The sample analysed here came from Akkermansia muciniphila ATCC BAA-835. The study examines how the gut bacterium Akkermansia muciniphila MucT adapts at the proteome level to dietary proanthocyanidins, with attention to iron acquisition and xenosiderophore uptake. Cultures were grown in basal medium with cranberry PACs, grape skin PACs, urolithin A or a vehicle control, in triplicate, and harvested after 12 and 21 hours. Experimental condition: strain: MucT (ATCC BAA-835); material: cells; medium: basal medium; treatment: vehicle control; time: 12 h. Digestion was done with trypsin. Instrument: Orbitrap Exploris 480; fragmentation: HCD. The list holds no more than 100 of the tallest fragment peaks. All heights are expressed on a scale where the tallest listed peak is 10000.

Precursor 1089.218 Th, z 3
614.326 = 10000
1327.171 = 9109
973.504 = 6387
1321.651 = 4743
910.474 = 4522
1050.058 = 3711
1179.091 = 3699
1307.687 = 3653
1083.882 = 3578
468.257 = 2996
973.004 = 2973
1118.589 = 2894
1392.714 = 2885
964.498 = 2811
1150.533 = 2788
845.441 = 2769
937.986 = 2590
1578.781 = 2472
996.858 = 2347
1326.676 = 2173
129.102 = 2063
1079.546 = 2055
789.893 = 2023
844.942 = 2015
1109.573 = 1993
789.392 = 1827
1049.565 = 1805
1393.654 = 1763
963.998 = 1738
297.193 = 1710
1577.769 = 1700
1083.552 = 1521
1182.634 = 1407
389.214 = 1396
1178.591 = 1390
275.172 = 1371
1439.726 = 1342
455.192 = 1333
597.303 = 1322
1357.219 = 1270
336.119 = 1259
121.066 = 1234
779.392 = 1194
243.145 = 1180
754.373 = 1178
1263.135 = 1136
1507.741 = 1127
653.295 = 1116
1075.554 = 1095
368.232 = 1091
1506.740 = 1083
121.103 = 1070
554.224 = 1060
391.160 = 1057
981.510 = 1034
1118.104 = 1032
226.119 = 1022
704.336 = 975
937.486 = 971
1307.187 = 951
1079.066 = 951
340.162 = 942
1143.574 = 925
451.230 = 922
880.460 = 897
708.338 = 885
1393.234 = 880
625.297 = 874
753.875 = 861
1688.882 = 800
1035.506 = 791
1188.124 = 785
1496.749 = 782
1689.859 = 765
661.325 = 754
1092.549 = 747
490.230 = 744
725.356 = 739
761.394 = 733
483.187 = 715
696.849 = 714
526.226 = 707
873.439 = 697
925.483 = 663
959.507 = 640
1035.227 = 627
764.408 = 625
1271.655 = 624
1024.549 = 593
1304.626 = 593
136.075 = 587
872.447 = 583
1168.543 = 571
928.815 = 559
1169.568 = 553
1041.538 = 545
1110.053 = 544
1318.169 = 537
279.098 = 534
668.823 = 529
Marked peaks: 136.075 is Imm-Y; 226.119 is int(QP); 243.145 is int(NK); 275.172 is y2+; 279.098 is b2+; 297.193 is int(PAK); 336.119 is b3+; 340.162 is int(PQN); 368.232 is int(APAK); 389.214 is y3+; 391.160 is int(DGFA); 455.192 is a4+; 468.257 is int(PQNK); 483.187 is b4+; 526.226 is a5+; 554.224 is b5+; 597.303 is y5-NH3+; 614.326 is y5+; 625.297 is a6+; 653.295 is b6+; 661.325 is y12++; 668.823 is b12++; 696.849 is y13++; 704.336 is b13++; 725.356 is y6-NH3+; 753.875 is b14++; 754.373 is b14++ isotope; 789.392 is b15++; 789.893 is b15++ isotope; 844.942 is y16++; 845.441 is y16++ isotope; 873.439 is b17++; 880.460 is y17++; 910.474 is y8+; 937.486 is b18++; 963.998 is b19-H2O++; 964.498 is y9-NH3+; 973.004 is b19++; 973.504 is b19++ isotope; 981.510 is y9+; 1049.565 is y21++; 1050.058 is y21++ isotope; 1083.552 is precursor-NH3+++; 1083.882 is precursor-NH3+++ isotope; 1092.549 is y10-NH3+; 1109.573 is y10+; 1150.533 is b10-H2O+; 1168.543 is b10+; 1178.591 is b23++; 1179.091 is b23++ isotope; 1304.626 is y12-NH3+; 1307.187 is y25++; 1321.651 is y12+; 1326.676 is b26++; 1506.740 is b14+; 1507.741 is b14+ isotope; 1577.769 is b15+; 1578.781 is b15+ isotope; 1688.882 is y16+
Hits:
  YDGFAVSYKHPAAVAPAKAPDQAPAQPQNKQ | 0.99
Intensity explained: 65%; Bonds covered: 19 of 30; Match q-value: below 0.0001; Residues whose order the peaks leave open: Y1-D2, S7-H10, P11-A12, P16-A17, P20-D21, P24-Q26, P27-Q28, K30-Q31